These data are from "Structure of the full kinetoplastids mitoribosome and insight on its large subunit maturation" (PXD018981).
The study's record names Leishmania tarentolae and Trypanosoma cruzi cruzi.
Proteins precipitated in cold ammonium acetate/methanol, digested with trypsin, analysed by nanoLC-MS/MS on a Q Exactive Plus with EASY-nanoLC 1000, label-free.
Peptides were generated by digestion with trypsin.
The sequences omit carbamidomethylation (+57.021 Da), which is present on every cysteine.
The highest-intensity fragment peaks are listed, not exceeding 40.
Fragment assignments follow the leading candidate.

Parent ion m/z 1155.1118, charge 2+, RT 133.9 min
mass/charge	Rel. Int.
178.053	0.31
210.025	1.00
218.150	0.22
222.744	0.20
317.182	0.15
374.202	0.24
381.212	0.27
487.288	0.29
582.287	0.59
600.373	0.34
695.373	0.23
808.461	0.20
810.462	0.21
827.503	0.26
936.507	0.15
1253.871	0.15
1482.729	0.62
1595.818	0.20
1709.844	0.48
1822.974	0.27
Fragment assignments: {"y_2": 218.15, "b_3": 317.18, "b_4": 374.20, "y_3": 381.21, "b_5": 487.29, "y_5": 582.29, "b_6": 600.37, "y_6": 695.37, "y_7": 808.46, "b_8-NH3": 810.46, "b_8": 827.50, "y_8": 936.51, "y_13": 1482.73, "y_14": 1595.82, "y_15": 1709.84}
Best candidate: TSKGLLNLGTDCLQLLSNYAK, probability 99%
Modified residues: only the fixed ones; Mass error: -0.3 ppm; Intensity explained: 70%; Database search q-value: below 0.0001; From protein: Uncharacterized protein (LtaPh_1612200, A0A640KCQ4); Position in protein: 705-725; Order not shown by the fragments: T1-K3, G9-L13, S17-N18, A20-K21